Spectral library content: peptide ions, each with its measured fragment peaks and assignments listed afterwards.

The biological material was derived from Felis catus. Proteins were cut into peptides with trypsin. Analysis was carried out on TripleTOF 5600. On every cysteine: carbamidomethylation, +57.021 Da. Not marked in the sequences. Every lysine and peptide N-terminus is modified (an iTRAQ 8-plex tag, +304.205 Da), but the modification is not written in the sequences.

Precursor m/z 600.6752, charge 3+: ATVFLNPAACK
(136.075 432)
(143.107 577)
(145.106 608)
(175.119 376)
(201.182 999)
(203.186 434)
(205.193 491)
(219.193 848)
(221.194 370)
(223.201 412)
(281.186 370)
(304.229 348)
(305.207 687)
(359.178 430)
(362.229 410)
(362.241 370)
(376.249 847) = b1+
(404.282 686)
(419.251 560)
(433.298 391)
(451.311 763) = y1+
(459.288 410) = b2-H2O+
(477.300 534) = b2+
(508.350 568)
(532.336 955)
(532.357 414)
(548.361 348) = a3+
(558.348 497) = b3-H2O+
(576.365 932) = b3+
(611.354 512) = y2+
(637.388 394)
(723.448 578) = b4+
(733.427 576)
(734.416 358)
(768.406 390)
(776.475 502)
(850.479 395) = y5+
(890.478 334)
(890.506 498)
(950.541 415)
Certainty: confident, 99%

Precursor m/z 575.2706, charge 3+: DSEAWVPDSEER
(102.055 216) = imm(E)
(110.072 293)
(112.082 205)
(130.063 263)
(136.076 266)
(141.092 205)
(143.101 205)
(158.083 410)
(158.093 213) = y1-NH3+
(159.089 764) = imm(W)
(160.083 263)
(162.090 442)
(163.096 473)
(175.116 738) = y1+
(185.093 235)
(187.082 293)
(201.181 363)
(213.089 322)
(219.192 323)
(279.079 469)
(305.214 293) = cleaved tag
(409.369 191)
(413.179 469)
(420.242 484) = b1+
(425.273 205)
(451.313 645)
(507.269 381) = b2+
(512.295 205)
(520.240 615) = y4+
(562.310 381)
(636.299 744)
(679.364 263) = a4+
(689.346 213) = b4-H2O+
(693.331 263)
(707.359 911) = b4+
(714.377 213)
(732.293 351)
(732.317 999) = y6+
(790.439 205)
(865.440 263)
Certainty: confident, 99%

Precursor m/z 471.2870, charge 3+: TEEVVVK
(141.098 105)
(143.109 56)
(147.109 60)
(158.080 60)
(160.087 70)
(162.094 95)
(163.108 55)
(171.150 99)
(201.182 181)
(203.186 145)
(205.193 130)
(215.126 60)
(219.194 145)
(221.194 140)
(223.203 105)
(231.120 60)
(305.202 97)
(311.204 55)
(362.242 85)
(388.248 170)
(406.264 80) = b1+
(451.312 482) = y1+
(507.300 51) = a2+
(535.279 181)
(535.306 362) = b2+
(550.380 427) = y2+
(550.418 75)
(636.337 167) = a3+
(636.370 99)
(646.336 166) = b3-H2O+
(649.447 71) = y3+
(663.359 55)
(664.303 81)
(664.343 999) = b3+
(665.329 111)
(735.426 160)
(763.389 230)
(763.410 241) = b4+
(763.439 189)
(862.476 65) = b5+
Certainty: confident, 99%

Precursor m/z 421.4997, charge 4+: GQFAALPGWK
(127.086 98) = internal PG-CO
(130.065 134)
(132.080 188)
(143.107 97)
(145.099 72)
(145.109 68)
(147.109 64)
(155.080 191) = internal PG
(159.091 971) = imm(W)
(170.060 125)
(188.150 63)
(191.117 118) = internal FA-CO
(201.183 351)
(203.184 150)
(205.192 128)
(219.113 244) = internal FA
(219.194 238)
(221.197 93)
(223.200 83)
(290.152 138) = internal FAA
(305.209 356)
(305.210 109) = cleaved tag
(341.159 79) = internal PGW
(362.232 710) = b1+
(379.255 250)
(451.316 748) = y1+
(462.295 287) = a2+
(490.292 999) = b2+
(609.366 147) = a3+
(637.335 194)
(637.363 502) = b3+
(637.401 140) = y2+
(680.395 71)
(691.359 93) = b4-NH3+
(694.405 181)
(694.429 126) = y3+
(708.396 366) = b4+
(779.411 129)
(779.433 228) = b5+
(791.464 95) = y4+
Certainty: confident, 99%